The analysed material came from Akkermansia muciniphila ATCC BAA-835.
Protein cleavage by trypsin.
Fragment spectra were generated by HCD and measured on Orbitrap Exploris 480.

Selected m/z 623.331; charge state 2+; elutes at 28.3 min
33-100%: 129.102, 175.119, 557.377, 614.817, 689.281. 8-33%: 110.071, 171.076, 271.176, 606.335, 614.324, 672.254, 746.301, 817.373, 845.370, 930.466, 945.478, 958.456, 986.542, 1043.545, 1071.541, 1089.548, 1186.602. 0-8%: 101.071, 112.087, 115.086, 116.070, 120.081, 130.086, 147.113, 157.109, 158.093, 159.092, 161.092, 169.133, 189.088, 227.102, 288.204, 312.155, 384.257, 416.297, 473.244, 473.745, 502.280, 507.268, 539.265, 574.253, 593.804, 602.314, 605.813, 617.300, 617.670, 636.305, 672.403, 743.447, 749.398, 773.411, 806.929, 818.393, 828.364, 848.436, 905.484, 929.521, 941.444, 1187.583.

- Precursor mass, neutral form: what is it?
  (m/z − 1.00728) × 2 = 1244.647 Da.

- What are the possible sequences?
  RCGWADGVLLR
Estimated probability: 99%

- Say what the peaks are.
  614.817 [prec-NH3²⁺]; 557.377 [y5]; 689.281 [b6]; 175.119 [y1]; 958.456 [b9]; 1071.541 [b10]; 845.370 [b8]; 1089.548 [y10]; 1043.545 [a10]; 614.324 [prec-H2O²⁺]; 271.176 [y2-NH3]; 746.301 [b7]; 672.254 [b6-NH3]; 817.373 [a8]; 986.542 [y9]; 930.466 [a9]; 743.447 [y7]; 157.109 [y1-H2O]; 288.204 [y2]; 158.093 [y1-NH3]; 384.257 [y3-NH3]; 159.092 [immonium W]; 112.087 [immonium R-NH3]; 672.403 [y6]; 929.521 [y8]; 574.253 [b5]

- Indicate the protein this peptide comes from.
  Adenylosuccinate synthetase (purA, B2UPQ6), residues 304 to 314.

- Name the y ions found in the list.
  y1, y2, y5, y6, y7, y8, y9 and y10.